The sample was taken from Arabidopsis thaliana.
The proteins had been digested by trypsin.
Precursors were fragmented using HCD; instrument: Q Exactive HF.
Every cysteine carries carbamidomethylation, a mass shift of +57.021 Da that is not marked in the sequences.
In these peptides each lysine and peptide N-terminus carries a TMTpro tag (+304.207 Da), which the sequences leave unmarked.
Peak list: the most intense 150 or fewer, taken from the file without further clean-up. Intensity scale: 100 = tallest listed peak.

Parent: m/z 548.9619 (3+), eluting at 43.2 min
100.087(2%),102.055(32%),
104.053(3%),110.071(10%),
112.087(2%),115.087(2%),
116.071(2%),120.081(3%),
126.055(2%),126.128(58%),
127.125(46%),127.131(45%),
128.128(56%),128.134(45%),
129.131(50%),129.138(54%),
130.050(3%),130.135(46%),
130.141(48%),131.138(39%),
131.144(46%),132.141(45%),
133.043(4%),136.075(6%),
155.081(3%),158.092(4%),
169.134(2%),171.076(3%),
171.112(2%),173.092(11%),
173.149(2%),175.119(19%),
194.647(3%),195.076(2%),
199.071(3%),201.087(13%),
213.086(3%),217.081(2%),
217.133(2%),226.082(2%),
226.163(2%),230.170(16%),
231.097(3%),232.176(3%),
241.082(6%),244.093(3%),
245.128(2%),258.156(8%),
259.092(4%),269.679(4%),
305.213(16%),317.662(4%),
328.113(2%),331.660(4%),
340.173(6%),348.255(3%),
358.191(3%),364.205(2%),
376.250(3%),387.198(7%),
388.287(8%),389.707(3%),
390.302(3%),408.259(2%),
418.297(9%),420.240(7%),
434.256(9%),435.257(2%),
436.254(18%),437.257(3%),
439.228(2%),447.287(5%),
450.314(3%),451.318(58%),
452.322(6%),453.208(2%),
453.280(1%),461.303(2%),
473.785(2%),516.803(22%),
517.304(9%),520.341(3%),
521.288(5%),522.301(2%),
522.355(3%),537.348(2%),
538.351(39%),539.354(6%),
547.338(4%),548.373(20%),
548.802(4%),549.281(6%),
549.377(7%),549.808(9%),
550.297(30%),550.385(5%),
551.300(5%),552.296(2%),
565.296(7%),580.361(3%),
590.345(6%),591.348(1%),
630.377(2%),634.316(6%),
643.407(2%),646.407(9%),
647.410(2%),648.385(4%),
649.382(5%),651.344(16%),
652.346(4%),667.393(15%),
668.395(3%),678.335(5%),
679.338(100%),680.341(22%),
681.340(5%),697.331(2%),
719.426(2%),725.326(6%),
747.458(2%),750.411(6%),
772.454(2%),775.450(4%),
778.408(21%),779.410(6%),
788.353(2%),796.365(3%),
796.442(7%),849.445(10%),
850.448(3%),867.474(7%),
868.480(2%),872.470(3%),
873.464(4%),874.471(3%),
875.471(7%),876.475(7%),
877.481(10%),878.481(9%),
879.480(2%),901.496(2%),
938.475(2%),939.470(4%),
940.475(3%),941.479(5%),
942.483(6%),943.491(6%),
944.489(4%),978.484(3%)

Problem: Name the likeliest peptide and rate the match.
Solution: MNEVAEESK (very high)

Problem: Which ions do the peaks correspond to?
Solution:
m/z 102.055: immonium E
m/z 104.053: immonium M
m/z 126.128: tag reporter
m/z 127.125: tag reporter
m/z 127.131: tag reporter
m/z 128.128: tag reporter
m/z 128.134: tag reporter
m/z 129.131: tag reporter
m/z 129.138: tag reporter
m/z 130.135: tag reporter
m/z 130.141: tag reporter
m/z 131.138: tag reporter
m/z 131.144: tag reporter
m/z 132.141: tag reporter
m/z 171.112: int(VA)
m/z 173.092: int(AE-CO)
m/z 199.071: int(ES-H2O)
m/z 201.087: int(AE)
m/z 217.081: int(ES)
m/z 226.082: int(NE-H2O)
m/z 226.163: y1^2
m/z 231.097: int(EE-CO)
m/z 241.082: int(EE-H2O)
m/z 244.093: int(NE)
m/z 259.092: int(EE)
m/z 269.679: y2^2
m/z 305.213: whole tag
m/z 408.259: a1
m/z 436.254: b1
m/z 437.257: b1 iso1
m/z 451.318: y1
m/z 452.322: y1 iso1
m/z 520.341: y2-H2O
m/z 522.301: a2
m/z 538.351: y2
m/z 539.354: y2 iso1
m/z 649.382: y3-H2O
m/z 651.344: a3
m/z 652.346: a3 iso1
m/z 667.393: y3
m/z 668.395: y3 iso1
m/z 679.338: b3
m/z 680.341: b3 iso1
m/z 681.340: b3 iso2
m/z 750.411: a4
m/z 778.408: b4
m/z 779.410: b4 iso1
m/z 796.442: y4
m/z 849.445: b5
m/z 850.448: b5 iso1
m/z 867.474: y5
m/z 868.480: y5 iso1
m/z 978.484: b6

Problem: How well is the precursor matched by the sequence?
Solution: The mass error is -2.9 ppm, as the calculated m/z is 548.9635.

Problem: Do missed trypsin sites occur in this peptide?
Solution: None.